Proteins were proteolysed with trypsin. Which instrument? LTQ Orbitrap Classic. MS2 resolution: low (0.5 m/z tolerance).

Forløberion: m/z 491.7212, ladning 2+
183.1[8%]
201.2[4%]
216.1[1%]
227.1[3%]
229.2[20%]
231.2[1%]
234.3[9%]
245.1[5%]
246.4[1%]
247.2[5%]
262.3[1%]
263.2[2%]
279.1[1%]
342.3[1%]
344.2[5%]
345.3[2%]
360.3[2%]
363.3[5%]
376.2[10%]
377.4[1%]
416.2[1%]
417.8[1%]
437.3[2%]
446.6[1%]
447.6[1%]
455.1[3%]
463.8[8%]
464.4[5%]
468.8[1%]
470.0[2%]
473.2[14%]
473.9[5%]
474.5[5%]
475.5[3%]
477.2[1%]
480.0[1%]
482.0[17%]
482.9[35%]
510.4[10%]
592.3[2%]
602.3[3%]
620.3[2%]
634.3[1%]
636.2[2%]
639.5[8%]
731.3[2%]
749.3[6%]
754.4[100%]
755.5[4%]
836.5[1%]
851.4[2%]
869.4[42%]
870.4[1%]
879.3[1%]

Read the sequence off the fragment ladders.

In neutral form, the 2+ precursor at m/z 491.7212 has a mass of 981.428 Da.

y ions: C-terminus first, starting mass water plus a proton (19.018):
y2 234.3: +215.3 = a gap consistent with K/Q + S, or N + T
y3 363.3: +129.0 = E
y4 510.4: +147.1 = F
y5 639.5: +129.1 = E
y6 754.4: +114.9 = D
y7 869.4: +115.0 = D
Last y ion to MH+: 113.0 = L/I

Series: b; read from: N-terminus; start: a proton (1.007):
b2 229.2: +228.2 = a gap consistent with D + L/I, or E + V, or M + P, or N + N
b3 344.2: +115.0 = D
b4 473.2: +129.0 = E
b5 620.3: +147.1 = F
b6 749.3: +129.0 = E
Whole peptide (MH+, less water) minus the last b ion: 215.1 = a gap consistent with K/Q + S, or N + T

Result: LDDEFE<gap 215.3>, incomplete where a mass is shown. Mass does not tell L from I, so L stands for either.

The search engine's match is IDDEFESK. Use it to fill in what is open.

Gap 215.3 -> SK (215.127)
The peptide's calculated mass is 981.429 Da.

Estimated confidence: 0.99
Peak assignments:
- 754.4: y6
- 869.4: y7
- 482.9: precursor-H2O(2+)
- 229.2: b2
- 473.2: b4
- 510.4: y4
- 234.3: y2
- 639.5: y5
- 749.3: b6
- 344.2: b3
- 363.3: y3
- 201.2: a2
- 755.5: y6 13C
- 602.3: b5-H2O
- 620.3: b5
- 731.3: b6-H2O
- 870.4: y7 13C